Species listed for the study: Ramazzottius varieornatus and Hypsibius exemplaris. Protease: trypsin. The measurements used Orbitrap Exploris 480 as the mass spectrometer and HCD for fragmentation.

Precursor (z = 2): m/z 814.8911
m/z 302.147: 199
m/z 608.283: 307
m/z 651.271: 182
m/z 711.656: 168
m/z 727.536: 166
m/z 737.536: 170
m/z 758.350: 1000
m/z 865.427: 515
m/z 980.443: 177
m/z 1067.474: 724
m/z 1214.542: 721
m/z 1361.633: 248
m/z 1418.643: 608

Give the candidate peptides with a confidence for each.
IPGFFSDGSIGTSMGR, probability 0.99

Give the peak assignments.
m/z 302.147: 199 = unassigned
m/z 608.283: 307 = y6
m/z 651.271: 182 = unassigned
m/z 711.656: 168 = unassigned
m/z 727.536: 166 = unassigned
m/z 737.536: 170 = unassigned
m/z 758.350: 1000 = y15^2
m/z 865.427: 515 = y9
m/z 980.443: 177 = y10
m/z 1067.474: 724 = y11
m/z 1214.542: 721 = y12
m/z 1361.633: 248 = y13
m/z 1418.643: 608 = y14